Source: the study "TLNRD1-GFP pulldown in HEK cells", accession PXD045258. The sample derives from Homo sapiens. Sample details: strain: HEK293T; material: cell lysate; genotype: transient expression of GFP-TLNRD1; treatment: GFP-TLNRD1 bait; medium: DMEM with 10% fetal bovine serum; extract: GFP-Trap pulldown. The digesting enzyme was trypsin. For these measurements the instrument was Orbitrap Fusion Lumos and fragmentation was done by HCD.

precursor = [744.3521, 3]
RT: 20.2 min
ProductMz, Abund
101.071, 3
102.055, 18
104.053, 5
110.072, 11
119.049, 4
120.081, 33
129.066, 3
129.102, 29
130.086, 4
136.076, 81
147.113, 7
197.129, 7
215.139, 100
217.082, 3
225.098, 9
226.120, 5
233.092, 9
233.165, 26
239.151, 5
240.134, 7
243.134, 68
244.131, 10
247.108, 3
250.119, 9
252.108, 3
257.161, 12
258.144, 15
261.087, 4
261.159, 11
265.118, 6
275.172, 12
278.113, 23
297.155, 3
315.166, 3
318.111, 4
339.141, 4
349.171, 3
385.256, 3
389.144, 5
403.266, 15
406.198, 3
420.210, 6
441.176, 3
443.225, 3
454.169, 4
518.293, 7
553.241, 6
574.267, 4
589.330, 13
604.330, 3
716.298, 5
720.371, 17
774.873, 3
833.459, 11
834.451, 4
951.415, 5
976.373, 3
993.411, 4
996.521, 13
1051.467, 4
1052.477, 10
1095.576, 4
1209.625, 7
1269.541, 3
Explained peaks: 147.113 = y1 +K; 275.172 = y2 +Q; 403.266 = y3 +K; 518.293 = y4 +D; 589.330 = y5 +A; 720.371 = y6 +M; 833.459 = y7 +I; 996.521 = y8 +Y; 1095.576 = y9 +V; 1209.625 = y10 +N; 774.873 = y13(2+) +N[Deamidated]SH; 243.134 = b2 +LE; 406.198 = b3 +Y; 129.102 = y1-H2O; 130.086 = y1-NH3; 257.161 = y2-H2O; 258.144 = y2-NH3; 385.256 = y3-H2O; 215.139 = a2; 225.098 = int SH; 244.131 = int DK; 250.119 = int YN-CO; 252.108 = int HN; 278.113 = int YN; 315.166 = int ADK; 318.111 = int MAD; 339.141 = int SHN; 441.176 = int YNY; 443.225 = int ADKQ; 454.169 = int N[Deamidated]SHN; 101.071 = imm Q; 102.055 = imm E; 104.053 = imm M; 110.072 = imm H; 136.076 = imm Y
Best match: LEYNYN[Deamidated]SHNVYIMADKQK
Confidence in the match: fair, 80%
Next best: LEYN[Deamidated]YNSHNVYIMADKQK, speculative, 10%
The doubt is over which residue is modified.
Observed mass: 2230.034 Da